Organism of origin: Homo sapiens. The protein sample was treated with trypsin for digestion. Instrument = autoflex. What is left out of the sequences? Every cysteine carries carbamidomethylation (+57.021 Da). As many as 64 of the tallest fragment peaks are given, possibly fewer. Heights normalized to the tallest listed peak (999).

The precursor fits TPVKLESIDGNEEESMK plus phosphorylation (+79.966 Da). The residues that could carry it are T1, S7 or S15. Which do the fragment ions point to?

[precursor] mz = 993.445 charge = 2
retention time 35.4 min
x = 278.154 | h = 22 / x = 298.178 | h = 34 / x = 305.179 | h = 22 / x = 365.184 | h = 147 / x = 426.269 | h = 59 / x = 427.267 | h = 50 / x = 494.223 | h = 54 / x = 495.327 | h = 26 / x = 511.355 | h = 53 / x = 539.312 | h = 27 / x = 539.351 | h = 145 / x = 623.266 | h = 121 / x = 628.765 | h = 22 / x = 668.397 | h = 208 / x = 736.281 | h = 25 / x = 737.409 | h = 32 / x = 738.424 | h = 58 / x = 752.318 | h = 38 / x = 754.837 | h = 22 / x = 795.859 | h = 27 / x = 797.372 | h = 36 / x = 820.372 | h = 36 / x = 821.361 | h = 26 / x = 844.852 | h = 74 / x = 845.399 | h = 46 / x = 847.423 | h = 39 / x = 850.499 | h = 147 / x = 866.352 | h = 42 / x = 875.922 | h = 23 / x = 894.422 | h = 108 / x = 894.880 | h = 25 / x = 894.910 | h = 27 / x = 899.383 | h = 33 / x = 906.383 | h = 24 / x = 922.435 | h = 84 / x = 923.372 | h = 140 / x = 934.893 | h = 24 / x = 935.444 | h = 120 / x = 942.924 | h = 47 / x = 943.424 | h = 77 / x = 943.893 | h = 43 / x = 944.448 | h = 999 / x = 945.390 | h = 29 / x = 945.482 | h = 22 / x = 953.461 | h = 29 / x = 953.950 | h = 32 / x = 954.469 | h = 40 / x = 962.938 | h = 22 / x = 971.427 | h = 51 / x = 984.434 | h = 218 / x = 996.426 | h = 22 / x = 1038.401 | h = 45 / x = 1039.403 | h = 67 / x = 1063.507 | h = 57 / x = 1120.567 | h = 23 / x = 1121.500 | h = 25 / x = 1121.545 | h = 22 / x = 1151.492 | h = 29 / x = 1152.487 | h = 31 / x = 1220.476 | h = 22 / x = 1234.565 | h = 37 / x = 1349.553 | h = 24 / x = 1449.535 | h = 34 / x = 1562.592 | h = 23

Site assignment: S7 (TPVKLES[+79.9663]IDGNEEESMK). Modification at S7 explains b5 at 539.351, b6 at 668.397 and y14(2+) at 844.852; modification at T1 does not. The fragment evidence, y3 at 365.184, y5 at 623.266 and y8 at 923.372, agrees with S7 but not with S15.

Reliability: 99%
Labelled peaks: 278.15 -> y2 | 298.18 -> b3 | 365.18 -> y3 | 426.27 -> b4 | 494.22 -> y4 | 511.36 -> a5 | 539.35 -> b5 | 623.27 -> y5 | 668.40 -> b6 | 737.41 -> b7-H3PO4 | 752.32 -> y6 | 795.86 -> y14-H3PO4(2+) | 844.85 -> y14(2+) | 845.40 -> y15-H3PO4(2+) | 850.50 -> b8-H3PO4 | 866.35 -> y7 | 923.37 -> y8 | 942.92 -> y16(2+) | 943.42 -> y16(2+) iso1 | 944.45 -> prec-H3PO4(2+) | 984.43 -> prec-H2O(2+) | 1038.40 -> y9 | 1063.51 -> b9 | 1151.49 -> y10 | 1152.49 -> y10 iso1 | 1234.57 -> b11 | 1349.55 -> y12-H3PO4